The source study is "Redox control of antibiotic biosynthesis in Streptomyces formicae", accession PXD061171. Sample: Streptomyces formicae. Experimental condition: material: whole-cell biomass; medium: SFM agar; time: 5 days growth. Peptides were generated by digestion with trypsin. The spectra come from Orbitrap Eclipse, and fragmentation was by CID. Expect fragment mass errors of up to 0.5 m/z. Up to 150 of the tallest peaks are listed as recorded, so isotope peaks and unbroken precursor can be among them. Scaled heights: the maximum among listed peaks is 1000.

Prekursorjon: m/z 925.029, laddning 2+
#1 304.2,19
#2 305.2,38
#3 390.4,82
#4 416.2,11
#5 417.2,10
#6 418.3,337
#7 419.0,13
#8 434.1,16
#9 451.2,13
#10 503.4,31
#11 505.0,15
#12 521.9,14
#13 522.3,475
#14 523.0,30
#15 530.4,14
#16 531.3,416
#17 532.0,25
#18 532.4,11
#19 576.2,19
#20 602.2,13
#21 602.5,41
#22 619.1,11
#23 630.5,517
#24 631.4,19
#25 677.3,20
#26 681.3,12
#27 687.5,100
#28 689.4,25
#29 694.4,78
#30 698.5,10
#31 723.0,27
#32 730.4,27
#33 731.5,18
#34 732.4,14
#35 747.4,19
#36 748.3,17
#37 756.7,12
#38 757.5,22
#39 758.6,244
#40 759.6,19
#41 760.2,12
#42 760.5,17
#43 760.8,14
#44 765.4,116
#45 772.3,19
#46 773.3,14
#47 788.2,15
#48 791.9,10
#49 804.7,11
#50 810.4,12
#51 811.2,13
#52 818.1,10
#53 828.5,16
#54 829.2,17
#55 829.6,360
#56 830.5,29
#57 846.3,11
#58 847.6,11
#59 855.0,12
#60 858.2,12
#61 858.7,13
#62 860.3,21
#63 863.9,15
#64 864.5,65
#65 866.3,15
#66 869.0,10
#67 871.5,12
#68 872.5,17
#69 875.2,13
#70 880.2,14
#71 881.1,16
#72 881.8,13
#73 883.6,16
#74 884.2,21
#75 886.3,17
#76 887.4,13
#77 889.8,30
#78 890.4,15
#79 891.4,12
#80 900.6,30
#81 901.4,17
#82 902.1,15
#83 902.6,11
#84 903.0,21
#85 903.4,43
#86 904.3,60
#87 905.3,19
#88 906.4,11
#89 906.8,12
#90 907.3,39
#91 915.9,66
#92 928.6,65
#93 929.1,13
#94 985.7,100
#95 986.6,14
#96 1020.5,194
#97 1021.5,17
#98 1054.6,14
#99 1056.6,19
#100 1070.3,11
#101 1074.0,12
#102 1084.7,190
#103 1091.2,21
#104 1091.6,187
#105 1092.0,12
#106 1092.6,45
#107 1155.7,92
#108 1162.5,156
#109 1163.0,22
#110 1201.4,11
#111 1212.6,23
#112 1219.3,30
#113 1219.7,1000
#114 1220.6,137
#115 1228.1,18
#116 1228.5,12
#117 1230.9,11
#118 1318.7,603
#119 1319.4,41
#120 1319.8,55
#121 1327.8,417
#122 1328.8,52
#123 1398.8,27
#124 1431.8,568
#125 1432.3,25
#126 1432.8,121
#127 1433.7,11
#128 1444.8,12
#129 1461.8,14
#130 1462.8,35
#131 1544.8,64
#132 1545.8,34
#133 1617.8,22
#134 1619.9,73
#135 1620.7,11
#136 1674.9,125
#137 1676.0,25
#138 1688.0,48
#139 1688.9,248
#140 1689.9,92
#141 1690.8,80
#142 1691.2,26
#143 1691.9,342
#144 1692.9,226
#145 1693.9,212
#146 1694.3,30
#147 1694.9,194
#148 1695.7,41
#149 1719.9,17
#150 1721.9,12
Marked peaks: 1219.7 y13, 1318.7 y14, 1431.8 y15, 630.5 b3, 522.3 y4, 1327.8 b12, 531.3 b2, 829.6 b6, 418.3 b1, 758.6 b5, 1020.5 y10, 1084.7 b9, 1091.6 y11, 1162.5 y12, 1220.6 y13 M+1, 1674.9 b15, 765.4 y7, 985.7 b8, 687.5 b4, 1155.7 b10, 390.4 a1, 694.4 y6, 915.9 precursor-H2O++, 864.5 y8, 928.6 b7, 904.3 y9-NH3, 1328.8 b12 M+1, 903.4 y9-H2O, 602.5 a3, 503.4 a2, 900.6 a7, 830.5 b6 M+1, 1398.8 b13, 1676.0 b15 M+1, 1212.6 b11, 677.3 y6-NH3, 905.3 y9-NH3 M+1, 631.4 b3 M+1, 759.6 b5 M+1, 1021.5 y10 M+1, 986.6 b8 M+1
Match: (+304.21)-LLVGAAVGVAGDAFER, 99%
Bond coverage: 14 of 15; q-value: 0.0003; From protein: Inosine-5'-monophosphate dehydrogenase (guaB, A0A291QED6); Residues: 225-240; Protein's organism: Streptomyces formicae; Stretches of unproven order: F14-E15